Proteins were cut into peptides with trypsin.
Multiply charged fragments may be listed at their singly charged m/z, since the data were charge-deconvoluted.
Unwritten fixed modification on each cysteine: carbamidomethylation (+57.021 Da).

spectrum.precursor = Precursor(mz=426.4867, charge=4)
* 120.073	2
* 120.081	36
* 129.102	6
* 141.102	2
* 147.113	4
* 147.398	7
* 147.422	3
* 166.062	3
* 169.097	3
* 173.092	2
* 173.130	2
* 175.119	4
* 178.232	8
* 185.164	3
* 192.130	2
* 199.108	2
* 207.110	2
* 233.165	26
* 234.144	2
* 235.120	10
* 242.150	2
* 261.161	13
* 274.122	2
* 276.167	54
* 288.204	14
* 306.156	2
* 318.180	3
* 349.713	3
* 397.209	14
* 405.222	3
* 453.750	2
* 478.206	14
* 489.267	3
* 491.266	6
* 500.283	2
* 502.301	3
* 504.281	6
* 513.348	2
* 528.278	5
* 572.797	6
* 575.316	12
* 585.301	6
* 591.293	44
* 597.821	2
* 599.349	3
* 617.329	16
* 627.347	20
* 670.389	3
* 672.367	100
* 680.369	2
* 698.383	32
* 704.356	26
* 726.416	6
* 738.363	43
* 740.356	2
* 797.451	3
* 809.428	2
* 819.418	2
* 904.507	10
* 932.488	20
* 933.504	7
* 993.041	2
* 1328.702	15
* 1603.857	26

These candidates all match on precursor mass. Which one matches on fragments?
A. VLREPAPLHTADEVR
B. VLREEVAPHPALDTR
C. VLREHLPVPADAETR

VLREEVAPHPALDTR (B).

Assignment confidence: high
Fragment matches: {"175.119": "y1 +R", "276.167": "y2 +T", "504.281": "y4 +LD", "575.316": "y5 +A", "672.367": "y6 +P", "809.428": "y7 +H", "405.222": "y7 2+", "489.267": "y9 2+ +AP", "1603.857": "y14", "627.347": "b5", "726.416": "b6 +V", "797.451": "b7 +A", "185.164": "a2", "599.349": "a5", "306.156": "int APH", "397.209": "int EVAP", "528.278": "int LREE"}